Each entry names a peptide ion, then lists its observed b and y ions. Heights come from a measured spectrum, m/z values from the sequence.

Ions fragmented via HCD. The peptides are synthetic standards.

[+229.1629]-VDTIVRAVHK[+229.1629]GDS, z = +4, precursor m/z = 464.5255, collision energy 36
1) (106.050; 4) = y1
2) (221.077; 2) = y2
3) (329.239; 5) = b1
4) (386.711; 6) = y5(2+)
5) (407.582; 19) = b9(3+)
6) (437.596; 1) = y10(3+)
7) (444.266; 40) = b2
8) (457.287; 11) = b6(2+)
9) (471.279; 12) = y11(3+)
10) (471.764; 1) = y7(2+)
11) (492.806; 24) = b7(2+)
12) (526.668; 11) = b10(3+)
13) (542.340; 100) = b8(2+)
14) (545.313; 23) = b3
15) (545.675; 15) = b11(3+)
16) (549.815; 3) = y8(2+)
17) (584.017; 12) = b12(3+)
18) (599.349; 15) = y9(2+)
19) (610.869; 4) = b9(2+)
20) (635.356; 17) = y4
21) (655.891; 4) = y10(2+)
22) (658.397; 5) = b4
23) (706.415; 2) = y11(2+)
24) (763.928; 6) = y12(2+)
25) (772.415; 3) = y5

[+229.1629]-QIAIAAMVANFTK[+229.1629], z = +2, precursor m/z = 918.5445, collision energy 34
1) (358.229; 100) = b1
2) (376.276; 47) = y1
3) (471.313; 75) = b2
4) (477.323; 36) = y2
5) (542.350; 100) = b3
6) (624.392; 22) = y3
7) (655.434; 79) = b4
8) (726.471; 56) = b5
9) (738.435; 32) = y4
10) (797.508; 49) = b6
11) (809.472; 50) = y5
12) (908.540; 31) = y6
13) (928.549; 35) = b7
14) (1027.617; 24) = b8
15) (1039.581; 23) = y7
16) (1098.654; 11) = b9
17) (1110.618; 26) = y8
18) (1181.655; 37) = y9
19) (1212.697; 6) = b10
20) (1294.739; 15) = y10
21) (1359.766; 4) = b11
22) (1365.776; 17) = y11
23) (1460.813; 3) = b12
24) (1478.860; 11) = y12

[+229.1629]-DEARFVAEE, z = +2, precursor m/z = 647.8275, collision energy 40
1) (148.060; 35) = y1
2) (277.103; 8) = y2
3) (345.197; 95) = b1
4) (351.193; 100) = b4(2+)
5) (424.727; 24) = b5(2+)
6) (474.240; 95) = b2
7) (509.780; 30) = b7(2+)
8) (545.277; 51) = b3
9) (574.301; 41) = b8(2+)
10) (750.378; 8) = y6
11) (821.415; 86) = y7
12) (950.458; 76) = y8

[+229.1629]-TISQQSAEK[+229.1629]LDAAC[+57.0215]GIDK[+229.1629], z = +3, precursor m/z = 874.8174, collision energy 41
1) (331.218; 65) = b1
2) (376.276; 100) = y1
3) (444.302; 30) = b2
4) (491.303; 25) = y2
5) (531.334; 22) = b3
6) (604.387; 6) = y3
7) (659.393; 18) = b4
8) (661.408; 15) = y4
9) (716.414; 14) = b9(2+)
10) (772.956; 3) = b10(2+)
11) (774.945; 2) = y10(2+)
12) (787.451; 17) = b5
13) (821.439; 16) = y5
14) (830.470; 28) = b11(2+)
15) (839.466; 2) = y11(2+)
16) (865.988; 4) = b12(2+)
17) (874.483; 14) = b6
18) (874.984; 2) = y12(2+)
19) (892.476; 9) = y6
20) (901.507; 6) = b13(2+)
21) (918.500; 2) = y13(2+)
22) (945.520; 8) = b7
23) (963.513; 19) = y7
24) (981.522; 3) = b14(2+)
25) (1010.033; 2) = b15(2+)
26) (1046.559; 3) = y15(2+)
27) (1074.563; 11) = b8
28) (1078.540; 10) = y8
29) (1191.624; 5) = y9

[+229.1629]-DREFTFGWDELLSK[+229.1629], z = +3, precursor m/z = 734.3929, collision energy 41
1) (251.153; 5) = b2(2+)
2) (315.674; 4) = b3(2+)
3) (345.197; 11) = b1
4) (376.276; 46) = y1
5) (389.208; 2) = b4(2+)
6) (439.732; 4) = b5(2+)
7) (463.308; 100) = y2
8) (501.298; 4) = b2
9) (513.266; 5) = b6(2+)
10) (541.777; 7) = b7(2+)
11) (576.392; 55) = y3
12) (630.341; 2) = b3
13) (634.817; 6) = b8(2+)
14) (689.476; 18) = y4
15) (692.330; 41) = b9(2+)
16) (756.852; 10) = b10(2+)
17) (878.457; 2) = b5
18) (933.545; 4) = y6
19) (1025.525; 2) = b6
20) (1082.547; 5) = b7
21) (1383.653; 3) = b9